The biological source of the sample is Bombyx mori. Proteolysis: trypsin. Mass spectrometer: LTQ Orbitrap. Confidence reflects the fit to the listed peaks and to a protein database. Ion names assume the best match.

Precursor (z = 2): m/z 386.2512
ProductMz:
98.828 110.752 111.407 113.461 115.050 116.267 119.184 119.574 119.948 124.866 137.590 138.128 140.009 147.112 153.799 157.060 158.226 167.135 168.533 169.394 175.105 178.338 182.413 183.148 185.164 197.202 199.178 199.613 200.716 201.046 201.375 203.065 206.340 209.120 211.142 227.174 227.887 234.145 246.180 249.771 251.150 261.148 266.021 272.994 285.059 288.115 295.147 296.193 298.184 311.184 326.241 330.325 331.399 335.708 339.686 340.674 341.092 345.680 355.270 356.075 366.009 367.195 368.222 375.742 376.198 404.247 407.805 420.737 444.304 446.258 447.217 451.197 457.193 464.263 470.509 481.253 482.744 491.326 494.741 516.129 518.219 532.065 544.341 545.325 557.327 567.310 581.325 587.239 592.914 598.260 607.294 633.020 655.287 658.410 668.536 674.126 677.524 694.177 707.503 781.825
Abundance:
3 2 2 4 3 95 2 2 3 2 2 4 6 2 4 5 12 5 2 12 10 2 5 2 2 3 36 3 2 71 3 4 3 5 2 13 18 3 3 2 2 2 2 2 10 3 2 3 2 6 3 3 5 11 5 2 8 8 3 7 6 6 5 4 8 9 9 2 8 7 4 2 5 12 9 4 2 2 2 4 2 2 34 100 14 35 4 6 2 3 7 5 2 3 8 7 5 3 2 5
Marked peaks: 147.112 [y1], 246.180 [y2], 446.258 [y4], 545.325 [y5], 658.410 [y6], 227.174 [b2], 326.241 [b3], 199.178 [a2]
Possible peptides:
#1 IIVAQ[+0.9840]VK, 90%
Modifications: deamidation on Q5
Chemical formula: C36H66N8O10
Theoretical neutral mass: 770.4902 Da
Mass error: -3.0 ppm
Share of listed intensity explained: 21%
Measured neutral mass: 770.488 Da
Order taken from the database: A4-Q5